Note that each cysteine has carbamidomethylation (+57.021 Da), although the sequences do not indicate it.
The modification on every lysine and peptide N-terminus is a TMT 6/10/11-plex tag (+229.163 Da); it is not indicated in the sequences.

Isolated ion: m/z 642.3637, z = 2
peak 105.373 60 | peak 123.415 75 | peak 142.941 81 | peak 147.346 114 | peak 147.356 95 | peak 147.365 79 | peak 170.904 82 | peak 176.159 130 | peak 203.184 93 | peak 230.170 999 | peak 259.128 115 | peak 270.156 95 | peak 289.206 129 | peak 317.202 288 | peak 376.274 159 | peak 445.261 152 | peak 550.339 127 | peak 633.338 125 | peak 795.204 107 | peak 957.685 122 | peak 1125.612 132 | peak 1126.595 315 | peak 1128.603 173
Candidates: {"SQSTTSSK": "98%"}
Modified residues: only the fixed ones
Chemical formula: C47[13C]8H96N12[15N]2O20
Error: -0.5 ppm
Matched intensity: 51%
Source protein: Probable E3 ubiquitin-protein ligase HERC1 (HERC1, Q15751)
Protein's organism: Homo sapiens
Precursor neutral mass: 1282.713 Da
Residues whose order the peaks leave open: S3-T4
Interpreted peaks:
peak 105.373 60 ? | peak 123.415 75 ? | peak 142.941 81 ? | peak 147.346 114 ? | peak 147.356 95 ? | peak 147.365 79 ? | peak 170.904 82 ? | peak 176.159 130 ? | peak 203.184 93 ? | peak 230.170 999 whole tag | peak 259.128 115 ? | peak 270.156 95 ? | peak 289.206 129 a1 | peak 317.202 288 b1 | peak 376.274 159 y1 | peak 445.261 152 b2 | peak 550.339 127 y3 | peak 633.338 125 b4 | peak 795.204 107 ? | peak 957.685 122 ? | peak 1125.612 132 ? | peak 1126.595 315 ? | peak 1128.603 173 ?

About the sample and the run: The specimen is from Homo sapiens. Recorded for this sample: material: secretome (cell culture supernatant). Cleaved with trypsin. Spectra from Q Exactive.